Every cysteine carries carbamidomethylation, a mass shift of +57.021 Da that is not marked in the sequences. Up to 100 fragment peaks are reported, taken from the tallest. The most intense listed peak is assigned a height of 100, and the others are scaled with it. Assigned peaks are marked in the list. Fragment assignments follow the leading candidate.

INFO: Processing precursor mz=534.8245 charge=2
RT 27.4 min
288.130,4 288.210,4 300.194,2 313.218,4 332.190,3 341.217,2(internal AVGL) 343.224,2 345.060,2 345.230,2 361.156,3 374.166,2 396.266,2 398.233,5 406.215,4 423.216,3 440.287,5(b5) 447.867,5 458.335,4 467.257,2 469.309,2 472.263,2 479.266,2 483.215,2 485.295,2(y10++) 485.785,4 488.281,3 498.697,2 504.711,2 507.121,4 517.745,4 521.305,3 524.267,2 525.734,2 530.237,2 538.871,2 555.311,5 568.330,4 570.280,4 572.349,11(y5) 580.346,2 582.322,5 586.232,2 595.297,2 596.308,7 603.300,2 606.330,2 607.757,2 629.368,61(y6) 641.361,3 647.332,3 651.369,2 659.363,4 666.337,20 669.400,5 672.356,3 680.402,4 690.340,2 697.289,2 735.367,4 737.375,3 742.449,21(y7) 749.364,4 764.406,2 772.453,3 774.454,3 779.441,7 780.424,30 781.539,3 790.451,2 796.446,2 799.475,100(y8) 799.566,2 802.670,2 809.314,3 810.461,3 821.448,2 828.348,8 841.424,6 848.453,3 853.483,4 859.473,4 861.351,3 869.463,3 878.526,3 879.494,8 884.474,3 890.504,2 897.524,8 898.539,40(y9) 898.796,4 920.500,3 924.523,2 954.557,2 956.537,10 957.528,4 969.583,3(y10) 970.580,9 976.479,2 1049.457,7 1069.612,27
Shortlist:
1) VAVGLGNGIIR | 99%
PTMs: none | Calculated monoisotopic mass: 1067.6451 Da | Backbone bonds with an ion: 6 of 10 | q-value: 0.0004 | Source protein: WD repeat-containing protein JIP5 (PDIGIT_LOCUS9155, A0A9W4XPJ5) | Protein's organism: Periconia digitata | Termini: one end was not made by the enzyme

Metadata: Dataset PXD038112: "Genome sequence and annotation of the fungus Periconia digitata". Derived from Periconia digitata. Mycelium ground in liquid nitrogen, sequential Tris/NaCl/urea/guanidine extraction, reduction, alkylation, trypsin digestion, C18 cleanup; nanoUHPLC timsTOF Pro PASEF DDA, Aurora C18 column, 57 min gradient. Conditions of this sample: strain: Y3 (CNCM I-4278); material: mycelium. Proteolysis was carried out with trypsin. Which instrument? timsTOF Pro.